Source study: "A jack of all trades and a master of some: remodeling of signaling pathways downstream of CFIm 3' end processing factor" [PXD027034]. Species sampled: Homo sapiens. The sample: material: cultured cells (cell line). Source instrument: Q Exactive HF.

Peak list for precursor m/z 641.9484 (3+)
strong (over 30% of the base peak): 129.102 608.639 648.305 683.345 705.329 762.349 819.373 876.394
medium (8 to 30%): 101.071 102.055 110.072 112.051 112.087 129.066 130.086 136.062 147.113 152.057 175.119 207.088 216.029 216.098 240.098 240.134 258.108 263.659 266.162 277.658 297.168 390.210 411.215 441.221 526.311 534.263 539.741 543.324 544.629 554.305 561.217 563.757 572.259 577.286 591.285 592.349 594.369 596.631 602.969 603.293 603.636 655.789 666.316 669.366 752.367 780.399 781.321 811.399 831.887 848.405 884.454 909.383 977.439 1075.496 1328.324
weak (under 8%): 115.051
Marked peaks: 876.394 = y12, 762.349 = y10, 683.345 = b7, 819.373 = y11, 705.329 = y9, 648.305 = y8, 175.119 = y1, 591.285 = y7, 112.087 = immonium R-NH3, 572.259 = y15-H3PO4++, 977.439 = y13, 534.263 = y6, 752.367 = b8-H3PO4, 390.210 = y4, 240.134 = b2-NH3, 216.098 = internal-SAG, 101.071 = immonium Q, 666.316 = b7-NH3
Candidate sequences: {"KQSAGPNS[Phospho]PTGGGGGGGSGGTR": "very high"}
Modified residues: phosphorylation on S8 | Explained intensity: 38% | Protein match: Zinc finger SWIM domain-containing protein 8 (ZSWIM8, A7E2V4) | Position in protein: 46-67 | Species: Homo sapiens | Observed mass: 1922.823 Da | Order not shown by the fragments: K1-N7, S8-P9, G17-S18, G19-T21